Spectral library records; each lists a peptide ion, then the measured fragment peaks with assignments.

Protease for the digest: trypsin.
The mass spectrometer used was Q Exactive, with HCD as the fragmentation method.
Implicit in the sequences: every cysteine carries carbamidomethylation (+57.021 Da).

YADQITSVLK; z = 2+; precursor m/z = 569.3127
[185.127,0.03],
[187.072,0.04] (AD internal),
[187.108,0.04] (SV internal),
[187.144,0.12] (IT-CO internal),
[197.129,0.13] (IT-H2O internal),
[201.124,0.13],
[207.094,0.03],
[207.113,1.00] (a2),
[214.154,0.03],
[215.103,0.02],
[215.139,0.05] (IT internal),
[226.082,0.02],
[226.118,0.04],
[229.119,0.04],
[231.097,0.05],
[234.122,0.03],
[235.108,0.30] (b2),
[235.145,0.06],
[242.186,0.04] (y2-H2O),
[243.134,0.03],
[244.072,0.03],
[244.094,0.42] (DQ internal),
[244.165,0.03],
[259.092,0.05],
[260.197,0.29] (y2),
[268.166,0.02],
[270.145,0.15] (TSV-H2O internal),
[284.161,0.03],
[286.176,0.04],
[288.156,0.06] (TSV internal),
[288.203,0.04],
[312.155,0.03],
[315.130,0.12] (ADQ internal),
[323.172,0.05],
[325.185,0.03],
[326.171,0.05],
[328.191,0.03],
[350.137,0.04] (b3),
[354.166,0.13],
[357.179,0.15] (DQI internal),
[359.268,0.06] (y3),
[382.107,0.05],
[395.197,0.04],
[401.244,0.04],
[401.622,0.03],
[408.258,0.03],
[412.225,0.03],
[423.185,0.03],
[440.218,0.04],
[446.297,0.25] (y4),
[454.266,0.04],
[458.226,0.05] (DQIT internal),
[482.268,0.03],
[483.213,0.03],
[485.309,0.06],
[492.207,0.04],
[507.927,0.03],
[509.233,0.05],
[527.245,0.10],
[547.346,0.37] (y5),
[582.361,0.29],
[609.299,0.04],
[626.317,0.13],
[644.323,0.04],
[652.251,0.04],
[660.430,0.28] (y6),
[674.390,0.03],
[736.417,0.04],
[771.462,0.11] (y7-NH3),
[874.499,0.06],
[903.514,0.23] (y8),
[974.551,0.13] (y9)
ID confidence: 99%

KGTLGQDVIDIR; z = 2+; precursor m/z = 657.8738
[186.088,0.01] (GQ internal),
[186.124,0.09] (b2),
[187.108,0.02] (DV-CO internal),
[187.144,0.03],
[197.128,0.01],
[200.104,0.02],
[204.134,0.10],
[204.238,0.01],
[207.113,0.14],
[215.103,0.02] (DV internal),
[216.097,0.02],
[219.095,0.01],
[223.155,0.02],
[226.120,0.02],
[229.121,0.01],
[235.108,0.02],
[235.144,0.02],
[237.136,0.01],
[251.149,0.02],
[252.110,0.02],
[253.166,0.01],
[254.150,0.02],
[255.109,0.02],
[261.156,0.02],
[271.177,0.07] (y2-NH3),
[272.138,0.02],
[272.173,0.01],
[288.204,1.00] (y2),
[288.232,0.02],
[299.207,0.02],
[301.116,0.03] (GQD internal),
[305.182,0.02],
[306.183,0.02],
[311.134,0.02],
[372.261,0.02] (a4),
[400.254,0.02] (b4),
[403.233,0.02] (y3),
[423.812,0.02],
[450.215,0.02],
[478.461,0.02],
[516.310,0.02] (y4),
[532.257,0.02],
[559.298,0.13],
[615.384,0.09] (y5),
[649.356,0.02] (precursor-NH3²⁺),
[676.326,0.02],
[693.359,0.03],
[700.367,0.03] (b7),
[721.349,0.03],
[722.351,0.08],
[730.409,0.03] (y6),
[740.861,0.02],
[793.419,0.02],
[799.442,0.02] (b8),
[821.429,0.12],
[883.443,0.02],
[915.494,0.23] (y8),
[916.482,0.08],
[935.452,0.07],
[936.447,0.18],
[955.501,0.02],
[991.516,0.02],
[1027.542,0.07] (b10),
[1028.562,0.11] (y9),
[1081.531,0.02],
[1088.587,0.07],
[1129.623,0.02] (y10),
[1166.538,0.02],
[1186.629,0.16] (y11)
ID confidence: 99%